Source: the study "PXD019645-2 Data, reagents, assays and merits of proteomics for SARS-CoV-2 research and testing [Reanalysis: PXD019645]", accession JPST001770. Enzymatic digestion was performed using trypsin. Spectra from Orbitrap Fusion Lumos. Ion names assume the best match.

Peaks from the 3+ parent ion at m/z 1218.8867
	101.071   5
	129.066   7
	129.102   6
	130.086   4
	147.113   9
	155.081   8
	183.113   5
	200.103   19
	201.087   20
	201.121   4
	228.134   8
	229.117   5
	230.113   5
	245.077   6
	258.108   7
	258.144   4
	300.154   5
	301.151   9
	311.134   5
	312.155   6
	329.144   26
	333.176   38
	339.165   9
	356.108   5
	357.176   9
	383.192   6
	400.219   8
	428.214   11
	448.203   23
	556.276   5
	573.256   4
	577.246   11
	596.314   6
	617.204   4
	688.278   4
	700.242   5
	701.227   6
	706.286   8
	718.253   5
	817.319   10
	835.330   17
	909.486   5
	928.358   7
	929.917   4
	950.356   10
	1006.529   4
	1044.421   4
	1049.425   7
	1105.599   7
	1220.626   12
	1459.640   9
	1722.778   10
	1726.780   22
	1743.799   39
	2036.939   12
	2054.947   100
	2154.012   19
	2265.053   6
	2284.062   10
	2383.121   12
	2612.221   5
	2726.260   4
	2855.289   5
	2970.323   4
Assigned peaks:
147.11: y1 +K
333.18: y3 +GE
448.20: y4 +D
577.25: y5 +E
706.29: y6 +E
835.33: y7 +E
950.36: y8 +D
1049.43: y9 +V
1459.64: y13
1743.80: y15 +QR
929.92: y16++ +D
2054.95: y18 +PV
2154.01: y19 +V
2726.26: y24
2855.29: y25 +E
2970.32: y26 +D
129.07: b2 +GA
200.10: b3 +A
329.14: b4 +E
428.21: b5 +V
556.28: b6 +Q
129.10: y1-H2O
130.09: y1-NH3
258.14: y2-H2O
688.28: y6-H2O
817.32: y7-H2O
1726.78: y15-NH3
2036.94: y18-H2O
2265.05: y20-H2O
311.13: b4-H2O
101.07: a2
301.15: a4
400.22: a5
201.09: int(AE)
201.12: int(EV-CO)
228.13: int(VQ)
229.12: int(EV)
230.11: int(TQ)
245.08: int(ED)
258.11: int(QE)
300.15: int(AEV)
312.16: int(PVD)
339.17: int(EVQ-H2O)
357.18: int(EVQ)
596.31: int(PVDQR)
Candidate peptides:
1) GAAEVQEDEDTQVEVPVDQRPAEIVDEEEDGEK [0.99]
Monoisotopic mass: 3653.6340 Da | Matched intensity: 82% | Backbone bonds with an ion: 21 of 32 | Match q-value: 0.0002 | Neutral mass: 3653.638 Da | Order not shown by the fragments: G1-A2, D10-E14, P16-V17, Q19-R20, P21-I24, G31-E32